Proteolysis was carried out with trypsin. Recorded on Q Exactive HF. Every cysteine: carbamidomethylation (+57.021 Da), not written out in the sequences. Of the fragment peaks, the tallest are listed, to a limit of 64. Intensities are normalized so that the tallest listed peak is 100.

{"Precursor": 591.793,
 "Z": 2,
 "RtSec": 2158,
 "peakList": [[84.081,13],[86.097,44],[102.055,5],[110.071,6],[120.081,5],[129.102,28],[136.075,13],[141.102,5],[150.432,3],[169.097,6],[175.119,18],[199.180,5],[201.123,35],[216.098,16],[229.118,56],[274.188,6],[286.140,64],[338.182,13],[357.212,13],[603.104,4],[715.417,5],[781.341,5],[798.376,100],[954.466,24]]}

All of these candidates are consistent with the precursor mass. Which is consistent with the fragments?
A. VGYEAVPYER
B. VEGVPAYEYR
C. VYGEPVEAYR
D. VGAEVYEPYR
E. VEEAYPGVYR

VEGVPAYEYR, option B.

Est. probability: 0.99
Annotation: 102.055 immonium E | 136.075 immonium Y | 141.102 internal PA-CO | 169.097 internal PA | 175.119 y1 | 201.123 a2 | 229.118 b2 | 286.140 b3 | 338.182 y2 | 798.376 y6 | 954.466 y8